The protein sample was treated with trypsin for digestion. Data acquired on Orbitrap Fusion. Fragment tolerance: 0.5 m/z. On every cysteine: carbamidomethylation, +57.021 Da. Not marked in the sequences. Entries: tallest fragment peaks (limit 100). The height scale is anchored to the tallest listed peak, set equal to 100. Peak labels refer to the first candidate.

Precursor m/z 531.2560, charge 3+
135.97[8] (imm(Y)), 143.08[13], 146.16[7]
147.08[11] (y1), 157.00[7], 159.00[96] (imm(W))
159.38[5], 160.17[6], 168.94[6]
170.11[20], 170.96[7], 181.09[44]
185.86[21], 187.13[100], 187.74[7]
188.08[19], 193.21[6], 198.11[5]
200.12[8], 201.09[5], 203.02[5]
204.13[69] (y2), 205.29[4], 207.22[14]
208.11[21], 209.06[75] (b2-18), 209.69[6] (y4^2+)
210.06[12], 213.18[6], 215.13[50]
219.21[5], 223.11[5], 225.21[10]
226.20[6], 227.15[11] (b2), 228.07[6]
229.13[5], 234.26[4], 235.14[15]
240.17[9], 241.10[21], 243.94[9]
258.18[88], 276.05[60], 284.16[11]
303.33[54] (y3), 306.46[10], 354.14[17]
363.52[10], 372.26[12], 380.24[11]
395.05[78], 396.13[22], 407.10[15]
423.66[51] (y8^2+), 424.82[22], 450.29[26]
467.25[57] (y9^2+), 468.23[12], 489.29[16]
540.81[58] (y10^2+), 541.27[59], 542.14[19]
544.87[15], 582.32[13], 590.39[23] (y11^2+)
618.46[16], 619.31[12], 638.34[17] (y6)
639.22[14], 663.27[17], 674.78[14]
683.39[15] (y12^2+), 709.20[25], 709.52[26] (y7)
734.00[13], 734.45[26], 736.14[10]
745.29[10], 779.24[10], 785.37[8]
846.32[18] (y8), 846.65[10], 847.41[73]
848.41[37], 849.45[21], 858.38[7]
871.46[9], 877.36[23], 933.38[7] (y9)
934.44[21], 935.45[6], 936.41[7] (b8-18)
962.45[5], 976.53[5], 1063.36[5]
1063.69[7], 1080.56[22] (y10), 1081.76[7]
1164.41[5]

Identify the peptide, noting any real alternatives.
{"EPWVFSHAGYDVGK": 0.99}